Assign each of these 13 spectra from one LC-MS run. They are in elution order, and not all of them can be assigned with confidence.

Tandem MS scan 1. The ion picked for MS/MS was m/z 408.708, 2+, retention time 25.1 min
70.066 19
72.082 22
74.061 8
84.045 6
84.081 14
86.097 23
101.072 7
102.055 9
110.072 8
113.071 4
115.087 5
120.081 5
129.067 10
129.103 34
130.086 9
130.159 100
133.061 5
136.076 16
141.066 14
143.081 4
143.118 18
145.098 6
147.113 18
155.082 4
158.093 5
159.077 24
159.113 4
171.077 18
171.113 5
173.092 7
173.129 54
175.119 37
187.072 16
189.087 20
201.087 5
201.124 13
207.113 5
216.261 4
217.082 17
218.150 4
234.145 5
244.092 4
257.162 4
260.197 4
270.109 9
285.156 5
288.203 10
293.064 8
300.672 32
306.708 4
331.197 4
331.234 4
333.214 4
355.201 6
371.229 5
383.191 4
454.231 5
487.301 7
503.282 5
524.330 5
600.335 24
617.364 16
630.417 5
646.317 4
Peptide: TDPGDIAK
Match confidence: 80%
Neutral mass: 815.401 Da
Annotation: Imm-P 70.066; a1 74.061; Imm-K-NH3 84.081; Imm-L/I 86.097; y1-H2O 129.103; y1-NH3 130.086; y1 147.113; a2 189.087; y2-NH3 201.124; b2 217.082; y2 218.150; internal DPG 270.109; y6^2 300.672; y3 331.234; internal PGDI 383.191; internal PGDIA 454.231; y5 503.282; y6 600.335

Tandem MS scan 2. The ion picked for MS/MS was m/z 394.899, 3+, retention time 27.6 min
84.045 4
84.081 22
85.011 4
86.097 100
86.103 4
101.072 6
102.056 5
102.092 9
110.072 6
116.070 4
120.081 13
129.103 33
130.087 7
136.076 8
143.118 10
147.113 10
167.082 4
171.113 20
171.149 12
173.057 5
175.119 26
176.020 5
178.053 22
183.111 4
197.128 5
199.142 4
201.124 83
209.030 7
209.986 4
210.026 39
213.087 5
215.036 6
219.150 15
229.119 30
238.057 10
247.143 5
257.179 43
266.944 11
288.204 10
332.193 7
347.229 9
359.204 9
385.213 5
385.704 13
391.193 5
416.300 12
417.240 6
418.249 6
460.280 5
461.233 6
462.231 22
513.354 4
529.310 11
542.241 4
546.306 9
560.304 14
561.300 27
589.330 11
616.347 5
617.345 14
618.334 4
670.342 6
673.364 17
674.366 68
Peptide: KPDLTDPKLR
Match confidence: 45%
Neutral mass: 1181.675 Da
Annotation: Imm-K-NH3 84.081; Imm-L/I 86.097; y1 175.119; y4^2 257.179; y2 288.204; y3 416.300; y4 513.354; b6 670.342

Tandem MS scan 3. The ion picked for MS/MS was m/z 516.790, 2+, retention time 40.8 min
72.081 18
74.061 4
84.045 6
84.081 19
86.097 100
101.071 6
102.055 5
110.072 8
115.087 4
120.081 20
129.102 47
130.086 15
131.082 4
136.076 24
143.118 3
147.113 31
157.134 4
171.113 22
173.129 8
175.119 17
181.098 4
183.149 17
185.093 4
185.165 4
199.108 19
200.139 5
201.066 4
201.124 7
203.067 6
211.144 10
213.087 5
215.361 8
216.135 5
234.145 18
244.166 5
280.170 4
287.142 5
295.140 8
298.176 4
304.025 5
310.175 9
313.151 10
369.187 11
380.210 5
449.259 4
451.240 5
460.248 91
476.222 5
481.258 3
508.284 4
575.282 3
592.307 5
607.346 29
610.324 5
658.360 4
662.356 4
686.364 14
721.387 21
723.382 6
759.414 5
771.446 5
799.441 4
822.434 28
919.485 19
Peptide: no peptide assigned
Neutral mass: 1031.565 Da

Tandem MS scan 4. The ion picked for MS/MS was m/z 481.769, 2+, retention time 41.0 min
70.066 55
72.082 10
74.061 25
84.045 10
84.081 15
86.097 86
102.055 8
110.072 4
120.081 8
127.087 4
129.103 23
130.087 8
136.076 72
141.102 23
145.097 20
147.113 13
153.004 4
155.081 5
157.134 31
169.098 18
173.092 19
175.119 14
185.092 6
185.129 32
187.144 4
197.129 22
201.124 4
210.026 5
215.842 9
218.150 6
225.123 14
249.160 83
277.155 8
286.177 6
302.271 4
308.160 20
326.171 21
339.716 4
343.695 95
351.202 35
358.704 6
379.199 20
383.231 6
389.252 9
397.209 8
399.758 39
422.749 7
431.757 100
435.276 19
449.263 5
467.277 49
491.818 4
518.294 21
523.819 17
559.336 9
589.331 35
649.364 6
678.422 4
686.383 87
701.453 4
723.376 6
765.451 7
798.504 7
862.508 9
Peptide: YIPAETLR
Match confidence: 75%
Neutral mass: 961.523 Da
Annotation: Imm-P 70.066; Imm-T 74.061; Imm-E-H2O 84.045; Imm-L/I 86.097; Imm-E 102.055; Imm-Y 136.076; internal PA-CO 141.102; internal PA 169.098; y1 175.119; a2 249.160; b2 277.155; y6^2 343.695; y3 389.252; y4 518.294; y5 589.331; y6 686.383

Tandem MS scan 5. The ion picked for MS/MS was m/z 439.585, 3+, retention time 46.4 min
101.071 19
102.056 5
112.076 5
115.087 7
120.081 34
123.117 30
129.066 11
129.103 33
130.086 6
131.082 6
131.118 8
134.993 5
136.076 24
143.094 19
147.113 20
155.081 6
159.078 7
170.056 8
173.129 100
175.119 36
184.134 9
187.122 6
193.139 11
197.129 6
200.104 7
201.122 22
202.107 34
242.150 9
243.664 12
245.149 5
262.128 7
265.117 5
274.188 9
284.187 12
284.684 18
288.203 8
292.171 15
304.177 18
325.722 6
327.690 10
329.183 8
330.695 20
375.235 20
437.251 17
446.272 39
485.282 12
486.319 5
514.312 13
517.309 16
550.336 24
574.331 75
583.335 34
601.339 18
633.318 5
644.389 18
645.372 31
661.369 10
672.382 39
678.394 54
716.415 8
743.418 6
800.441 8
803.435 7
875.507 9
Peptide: no reliable match
Neutral mass: 1315.733 Da

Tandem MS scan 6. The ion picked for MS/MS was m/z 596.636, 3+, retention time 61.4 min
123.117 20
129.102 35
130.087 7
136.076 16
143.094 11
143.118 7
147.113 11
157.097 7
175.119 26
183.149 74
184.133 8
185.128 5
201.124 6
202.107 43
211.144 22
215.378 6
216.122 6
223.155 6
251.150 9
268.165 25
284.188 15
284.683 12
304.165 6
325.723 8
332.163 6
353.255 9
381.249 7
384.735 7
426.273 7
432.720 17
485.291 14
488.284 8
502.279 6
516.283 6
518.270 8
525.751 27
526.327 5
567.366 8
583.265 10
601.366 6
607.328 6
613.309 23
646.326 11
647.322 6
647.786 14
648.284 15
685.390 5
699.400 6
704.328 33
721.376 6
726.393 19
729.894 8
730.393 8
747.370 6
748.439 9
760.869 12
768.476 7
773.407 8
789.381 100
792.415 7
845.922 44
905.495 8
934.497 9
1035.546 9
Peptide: no confident match
Neutral mass: 1786.886 Da

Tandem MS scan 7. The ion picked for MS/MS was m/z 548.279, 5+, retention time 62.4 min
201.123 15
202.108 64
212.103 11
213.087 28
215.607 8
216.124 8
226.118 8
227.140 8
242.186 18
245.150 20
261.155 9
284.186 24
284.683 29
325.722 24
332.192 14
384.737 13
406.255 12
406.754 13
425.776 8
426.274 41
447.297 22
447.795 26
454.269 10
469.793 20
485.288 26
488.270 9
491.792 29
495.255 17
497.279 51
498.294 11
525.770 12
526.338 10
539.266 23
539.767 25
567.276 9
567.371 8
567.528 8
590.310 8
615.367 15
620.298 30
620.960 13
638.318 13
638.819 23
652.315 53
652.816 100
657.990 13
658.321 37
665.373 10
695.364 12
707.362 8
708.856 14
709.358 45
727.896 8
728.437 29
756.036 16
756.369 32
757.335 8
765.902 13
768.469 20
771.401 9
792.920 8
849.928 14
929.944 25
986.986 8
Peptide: no reliable match
Neutral mass: 2736.359 Da

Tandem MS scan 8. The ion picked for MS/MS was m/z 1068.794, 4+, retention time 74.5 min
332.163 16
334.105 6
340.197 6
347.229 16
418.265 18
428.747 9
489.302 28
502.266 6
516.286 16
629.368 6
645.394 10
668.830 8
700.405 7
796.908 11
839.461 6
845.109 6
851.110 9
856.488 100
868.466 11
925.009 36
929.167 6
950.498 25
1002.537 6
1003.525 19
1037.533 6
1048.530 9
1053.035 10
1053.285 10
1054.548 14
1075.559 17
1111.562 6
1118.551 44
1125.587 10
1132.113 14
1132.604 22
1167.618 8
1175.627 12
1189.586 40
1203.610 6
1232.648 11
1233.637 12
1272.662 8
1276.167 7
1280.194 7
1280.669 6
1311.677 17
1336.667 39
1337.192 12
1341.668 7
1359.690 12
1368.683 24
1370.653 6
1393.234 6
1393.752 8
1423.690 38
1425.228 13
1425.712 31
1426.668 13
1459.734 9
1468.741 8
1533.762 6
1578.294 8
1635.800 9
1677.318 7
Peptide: unassigned
Neutral mass: 4271.147 Da

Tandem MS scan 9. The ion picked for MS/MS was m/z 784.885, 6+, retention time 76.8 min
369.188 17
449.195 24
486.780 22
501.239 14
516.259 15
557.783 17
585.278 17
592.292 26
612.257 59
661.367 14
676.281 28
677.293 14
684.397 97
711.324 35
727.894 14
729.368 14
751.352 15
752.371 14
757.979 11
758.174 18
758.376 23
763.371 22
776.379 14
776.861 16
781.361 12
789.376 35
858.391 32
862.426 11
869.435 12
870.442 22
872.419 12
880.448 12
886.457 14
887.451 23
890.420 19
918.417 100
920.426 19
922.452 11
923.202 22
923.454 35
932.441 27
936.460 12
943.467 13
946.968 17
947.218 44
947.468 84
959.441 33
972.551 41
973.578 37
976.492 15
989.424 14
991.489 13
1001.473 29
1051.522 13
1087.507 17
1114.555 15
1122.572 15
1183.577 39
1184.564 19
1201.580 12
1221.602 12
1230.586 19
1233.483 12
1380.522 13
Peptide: no confident match
Neutral mass: 4703.266 Da

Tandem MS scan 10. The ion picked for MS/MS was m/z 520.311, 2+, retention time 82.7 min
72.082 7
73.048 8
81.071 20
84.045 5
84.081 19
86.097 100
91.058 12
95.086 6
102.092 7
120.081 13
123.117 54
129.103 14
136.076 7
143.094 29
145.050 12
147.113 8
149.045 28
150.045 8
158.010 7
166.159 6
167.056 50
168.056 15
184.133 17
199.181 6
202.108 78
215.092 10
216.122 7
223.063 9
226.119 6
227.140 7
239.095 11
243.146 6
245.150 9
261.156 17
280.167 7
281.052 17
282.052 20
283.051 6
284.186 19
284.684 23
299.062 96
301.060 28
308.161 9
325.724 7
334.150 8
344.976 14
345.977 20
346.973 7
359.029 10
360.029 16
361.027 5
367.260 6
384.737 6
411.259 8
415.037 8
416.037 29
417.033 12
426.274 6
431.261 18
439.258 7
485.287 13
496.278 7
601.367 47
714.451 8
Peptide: none found
Neutral mass: 1038.607 Da

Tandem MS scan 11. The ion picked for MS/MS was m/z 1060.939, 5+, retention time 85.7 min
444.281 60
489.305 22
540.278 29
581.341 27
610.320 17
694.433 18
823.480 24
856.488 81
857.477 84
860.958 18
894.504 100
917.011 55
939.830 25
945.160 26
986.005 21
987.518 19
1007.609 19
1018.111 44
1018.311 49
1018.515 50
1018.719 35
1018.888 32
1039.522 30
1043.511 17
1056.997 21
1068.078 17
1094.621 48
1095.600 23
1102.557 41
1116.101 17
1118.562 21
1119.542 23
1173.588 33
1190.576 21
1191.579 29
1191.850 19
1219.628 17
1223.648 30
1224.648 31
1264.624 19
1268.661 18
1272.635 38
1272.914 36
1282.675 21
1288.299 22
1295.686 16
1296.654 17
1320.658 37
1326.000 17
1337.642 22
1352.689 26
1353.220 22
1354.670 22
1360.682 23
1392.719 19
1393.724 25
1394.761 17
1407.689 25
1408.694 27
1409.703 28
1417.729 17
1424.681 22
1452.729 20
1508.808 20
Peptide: unassigned
Neutral mass: 5299.659 Da

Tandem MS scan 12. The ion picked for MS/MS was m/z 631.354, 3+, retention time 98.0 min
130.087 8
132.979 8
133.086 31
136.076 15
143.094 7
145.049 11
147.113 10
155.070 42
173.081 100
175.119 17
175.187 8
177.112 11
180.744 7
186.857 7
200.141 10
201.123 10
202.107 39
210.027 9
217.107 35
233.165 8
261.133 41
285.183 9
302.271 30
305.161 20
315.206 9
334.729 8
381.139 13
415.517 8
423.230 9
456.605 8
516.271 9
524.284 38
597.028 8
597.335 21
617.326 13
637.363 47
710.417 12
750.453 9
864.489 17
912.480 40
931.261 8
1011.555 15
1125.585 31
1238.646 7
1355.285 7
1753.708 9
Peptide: no confident match
Neutral mass: 1891.040 Da

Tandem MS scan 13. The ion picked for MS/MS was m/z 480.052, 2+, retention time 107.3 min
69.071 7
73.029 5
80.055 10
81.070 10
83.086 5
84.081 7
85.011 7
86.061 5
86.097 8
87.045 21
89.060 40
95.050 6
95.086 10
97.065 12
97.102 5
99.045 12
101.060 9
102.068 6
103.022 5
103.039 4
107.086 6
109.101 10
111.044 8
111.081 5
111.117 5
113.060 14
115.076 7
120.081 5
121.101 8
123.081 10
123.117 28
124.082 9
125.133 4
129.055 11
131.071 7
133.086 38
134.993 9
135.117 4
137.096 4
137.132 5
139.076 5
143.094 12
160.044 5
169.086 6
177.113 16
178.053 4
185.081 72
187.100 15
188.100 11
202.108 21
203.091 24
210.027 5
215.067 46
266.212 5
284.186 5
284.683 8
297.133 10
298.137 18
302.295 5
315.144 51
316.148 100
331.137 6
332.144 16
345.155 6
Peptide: no peptide assigned
Neutral mass: 958.089 Da

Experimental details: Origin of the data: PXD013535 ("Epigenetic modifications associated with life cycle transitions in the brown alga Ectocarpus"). In terms of species, the sample is from Ectocarpus siliculosus. Sample conditions: strain: Ec32; material: histones from isolated nuclei; extract: acid-extracted histones, SDS-PAGE gel band, protease digest. Proteins were proteolysed with trypsin. The measurements used Q Exactive HF-X as the mass spectrometer and HCD for fragmentation.